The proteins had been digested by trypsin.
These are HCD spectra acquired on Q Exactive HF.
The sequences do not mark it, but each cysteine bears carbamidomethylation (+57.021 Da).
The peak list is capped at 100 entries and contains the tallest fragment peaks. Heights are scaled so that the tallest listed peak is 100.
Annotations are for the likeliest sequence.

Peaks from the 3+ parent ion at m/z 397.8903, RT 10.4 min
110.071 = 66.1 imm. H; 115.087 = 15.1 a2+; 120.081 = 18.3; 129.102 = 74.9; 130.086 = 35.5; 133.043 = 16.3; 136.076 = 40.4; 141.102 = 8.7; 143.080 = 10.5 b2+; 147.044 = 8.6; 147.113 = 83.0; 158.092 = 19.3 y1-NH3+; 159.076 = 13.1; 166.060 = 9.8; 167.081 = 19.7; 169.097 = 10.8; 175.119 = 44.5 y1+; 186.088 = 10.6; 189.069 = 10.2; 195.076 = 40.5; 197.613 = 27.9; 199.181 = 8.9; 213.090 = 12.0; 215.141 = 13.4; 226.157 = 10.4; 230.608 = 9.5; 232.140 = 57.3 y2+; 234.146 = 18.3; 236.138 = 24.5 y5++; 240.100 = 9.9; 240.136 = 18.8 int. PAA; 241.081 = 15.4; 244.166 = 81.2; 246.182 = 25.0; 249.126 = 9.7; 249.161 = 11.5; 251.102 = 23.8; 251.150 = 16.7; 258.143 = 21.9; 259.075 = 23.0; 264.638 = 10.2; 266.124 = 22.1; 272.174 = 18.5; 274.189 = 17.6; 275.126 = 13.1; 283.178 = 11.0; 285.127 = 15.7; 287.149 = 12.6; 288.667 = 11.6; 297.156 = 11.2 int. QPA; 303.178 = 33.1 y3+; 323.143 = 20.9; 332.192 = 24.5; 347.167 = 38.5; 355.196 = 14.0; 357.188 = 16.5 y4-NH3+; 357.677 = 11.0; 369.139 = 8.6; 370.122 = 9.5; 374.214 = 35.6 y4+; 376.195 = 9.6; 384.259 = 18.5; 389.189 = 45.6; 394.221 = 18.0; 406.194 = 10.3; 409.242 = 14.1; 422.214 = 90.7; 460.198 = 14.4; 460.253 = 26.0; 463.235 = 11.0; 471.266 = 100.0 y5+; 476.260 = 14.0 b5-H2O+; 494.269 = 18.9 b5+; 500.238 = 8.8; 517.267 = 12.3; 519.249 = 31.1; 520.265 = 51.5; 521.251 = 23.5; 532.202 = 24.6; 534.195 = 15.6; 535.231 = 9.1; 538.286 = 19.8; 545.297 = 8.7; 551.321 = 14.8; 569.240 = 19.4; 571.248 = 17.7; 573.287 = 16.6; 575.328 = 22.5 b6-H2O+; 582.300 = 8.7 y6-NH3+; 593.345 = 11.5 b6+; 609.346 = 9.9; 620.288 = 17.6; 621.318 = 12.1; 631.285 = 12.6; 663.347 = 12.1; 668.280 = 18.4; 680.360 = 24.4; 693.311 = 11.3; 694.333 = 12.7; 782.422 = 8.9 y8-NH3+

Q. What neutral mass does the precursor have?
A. 1190.649 Da, i.e. (m/z − 1.00728) × 3.

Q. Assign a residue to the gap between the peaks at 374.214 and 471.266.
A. Observed difference: 97.052. Matching residue: proline (P). Residue mass: 97.053.

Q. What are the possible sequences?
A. AAIHTVQPAAGR
Probability: 0.99

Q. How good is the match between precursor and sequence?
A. Error -2.5 ppm vs. calculated m/z 397.8913.

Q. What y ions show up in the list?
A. y1, y2, y3, y4 and y5.

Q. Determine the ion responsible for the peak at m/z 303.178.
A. m/z 303.178 is identified as y3+, representing the last 3 residues (AGR), charge 1+.